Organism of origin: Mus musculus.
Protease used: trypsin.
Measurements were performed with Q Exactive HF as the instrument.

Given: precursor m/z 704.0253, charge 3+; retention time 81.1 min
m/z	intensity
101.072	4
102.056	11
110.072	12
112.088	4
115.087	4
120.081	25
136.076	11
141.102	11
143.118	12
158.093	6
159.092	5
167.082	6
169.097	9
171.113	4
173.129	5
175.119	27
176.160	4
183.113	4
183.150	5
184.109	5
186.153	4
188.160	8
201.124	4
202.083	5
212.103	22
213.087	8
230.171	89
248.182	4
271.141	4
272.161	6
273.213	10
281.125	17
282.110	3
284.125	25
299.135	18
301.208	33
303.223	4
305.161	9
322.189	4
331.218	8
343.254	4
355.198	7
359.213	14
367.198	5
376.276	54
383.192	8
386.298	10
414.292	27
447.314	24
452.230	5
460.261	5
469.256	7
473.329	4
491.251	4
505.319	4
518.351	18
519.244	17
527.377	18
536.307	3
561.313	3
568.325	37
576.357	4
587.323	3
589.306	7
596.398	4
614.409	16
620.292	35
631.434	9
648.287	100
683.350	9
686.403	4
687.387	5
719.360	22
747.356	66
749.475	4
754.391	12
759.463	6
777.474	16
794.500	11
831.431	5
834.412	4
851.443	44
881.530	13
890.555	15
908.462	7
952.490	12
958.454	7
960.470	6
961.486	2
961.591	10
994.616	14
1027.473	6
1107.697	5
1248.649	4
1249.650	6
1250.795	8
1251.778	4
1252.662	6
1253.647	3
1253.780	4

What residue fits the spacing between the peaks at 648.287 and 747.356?
The peaks are 99.069 apart, matching valine (V) with residue mass 99.068.

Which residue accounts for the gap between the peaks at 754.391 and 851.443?
Observed 97.052, residue mass 97.053, matched to proline (P).

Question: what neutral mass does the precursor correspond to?
The expression (m/z − 1.00728) × 3 evaluates to 2109.054 Da.

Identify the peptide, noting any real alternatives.
(+229.16)-EC(+57.02)EVPNSLTPADVFFR
Confidence: firm

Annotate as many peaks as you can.
102.056 immonium E | 112.088 immonium R-NH3 | 120.081 immonium F | 158.093 y(1)-NH3+ | 175.119 y(1)+ | 230.171 whole tag | 281.125 internal PNS-H2O | 284.125 internal PAD | 299.135 internal PNS | 305.161 y(2)-NH3+ | 322.189 y(2)+ | 331.218 a(1)+ | 359.213 b(1)+ | 383.192 internal PADV | 452.230 y(3)-NH3+ | 469.256 y(3)+ | 491.251 a(2)+ | 519.244 b(2)+ | 568.325 y(4)+ | 620.292 a(3)+ | 648.287 b(3)+ | 683.350 y(5)+ | 719.360 a(4)+ | 747.356 b(4)+ | 754.391 y(6)+ | 834.412 y(7)-NH3+ | 851.443 y(7)+ | 952.490 y(8)+ | 958.454 b(6)+ | 1027.473 b(7)-H2O+ | 1248.649 y(11)-H2O+ | 1249.650 y(11)-H2O+ iso1
Probable second peptide in the scan: (+229.16)-AILSYLAAK(+229.16) (2+, m/z 704.46): 376.276 y(1)+ | 414.292 b(2)+ | 447.314 y(2)+ | 518.351 y(3)+ | 527.377 b(3)+ | 614.409 b(4)+ | 631.434 y(4)+ | 777.474 b(5)+ | 794.500 y(5)+ | 881.530 y(6)+ | 890.555 b(6)+ | 961.591 b(7)+ | 994.616 y(7)+ | 1107.697 y(8)+